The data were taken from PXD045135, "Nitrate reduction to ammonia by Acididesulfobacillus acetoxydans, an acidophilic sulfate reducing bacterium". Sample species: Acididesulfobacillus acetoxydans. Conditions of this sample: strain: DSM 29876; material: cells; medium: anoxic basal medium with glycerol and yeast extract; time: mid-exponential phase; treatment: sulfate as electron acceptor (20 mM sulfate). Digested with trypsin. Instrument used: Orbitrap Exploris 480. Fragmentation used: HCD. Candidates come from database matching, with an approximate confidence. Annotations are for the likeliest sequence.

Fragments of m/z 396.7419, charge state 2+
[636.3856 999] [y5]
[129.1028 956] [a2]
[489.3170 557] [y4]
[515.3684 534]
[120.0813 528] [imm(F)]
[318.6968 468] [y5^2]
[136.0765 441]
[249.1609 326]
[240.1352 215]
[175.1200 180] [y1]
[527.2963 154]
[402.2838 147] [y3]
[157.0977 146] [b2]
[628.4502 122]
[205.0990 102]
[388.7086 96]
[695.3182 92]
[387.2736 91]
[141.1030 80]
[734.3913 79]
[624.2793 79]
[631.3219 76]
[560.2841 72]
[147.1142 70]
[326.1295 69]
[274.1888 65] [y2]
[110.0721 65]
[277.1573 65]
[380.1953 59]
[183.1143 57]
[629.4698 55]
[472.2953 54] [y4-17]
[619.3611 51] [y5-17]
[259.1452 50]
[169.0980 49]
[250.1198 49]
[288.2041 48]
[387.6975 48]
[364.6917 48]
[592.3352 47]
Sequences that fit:
- GVFSKVR (0.99)
PTMs: none
Precursor error: +4.9 ppm
Matched intensity: 55%
Backbone bonds with an ion: 5 of 6
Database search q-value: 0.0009
Protein match: PspA/IM30 family (DEACI_2451, A0A8S0WGD1)
Protein positions: 16-22
Observed mass: 791.469 Da
Termini: one end was not made by the enzyme